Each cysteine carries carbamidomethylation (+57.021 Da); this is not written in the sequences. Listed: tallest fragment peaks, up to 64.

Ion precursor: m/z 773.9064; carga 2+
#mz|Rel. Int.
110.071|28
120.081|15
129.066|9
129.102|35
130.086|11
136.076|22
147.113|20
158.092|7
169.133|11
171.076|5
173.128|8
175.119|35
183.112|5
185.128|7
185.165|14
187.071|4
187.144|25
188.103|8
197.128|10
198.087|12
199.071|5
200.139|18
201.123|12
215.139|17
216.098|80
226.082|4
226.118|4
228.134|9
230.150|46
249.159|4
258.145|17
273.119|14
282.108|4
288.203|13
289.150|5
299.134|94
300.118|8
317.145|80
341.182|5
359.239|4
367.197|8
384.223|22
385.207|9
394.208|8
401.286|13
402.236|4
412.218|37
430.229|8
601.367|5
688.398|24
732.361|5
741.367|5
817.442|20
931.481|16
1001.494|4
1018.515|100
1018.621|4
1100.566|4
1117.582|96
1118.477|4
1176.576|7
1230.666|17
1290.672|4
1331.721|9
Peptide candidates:
#1 TNTIVSNESAEIIR (prob. 99%)
Modified residues: none
Theoretical neutral mass: 1545.7999 Da
Intensity explained: 65%
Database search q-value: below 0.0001
Species: Aliivibrio salmonicida
Observed mass: 1545.798 Da
Order not fixed by the main ion series: T1-N2, A10-E11
Fragment annotation: {"y(9)": 1018.515, "y(10)": 1117.582, "b(3)-H2O": 299.134, "b(2)": 216.098, "b(3)": 317.145, "b(4)-H2O": 412.218, "y(1)": 175.119, "int TI-CO": 187.144, "y(6)": 688.398, "y(7)": 817.442, "int TI": 215.139, "y(11)": 1230.666, "y(8)": 931.481, "y(2)": 288.203, "y(3)": 401.286, "b(2)-H2O": 198.087, "int TI-H2O": 197.128, "y(12)": 1331.721, "b(4)": 430.229, "a(2)": 188.103, "b(3)-NH3": 300.118, "y(1)-NH3": 158.092, "b(2)-NH3": 199.071, "y(5)": 601.367, "a(3)": 289.150, "y(9)-NH3": 1001.494, "y(10)-NH3": 1100.566, "a(4)": 402.236}

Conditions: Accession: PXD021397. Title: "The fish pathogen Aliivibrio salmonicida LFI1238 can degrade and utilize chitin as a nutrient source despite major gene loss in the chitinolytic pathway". Organism of origin: Aliivibrio salmonicida LFI1238. Enzyme used for proteolysis: trypsin. Which instrument and fragmentation? Q Exactive and HCD.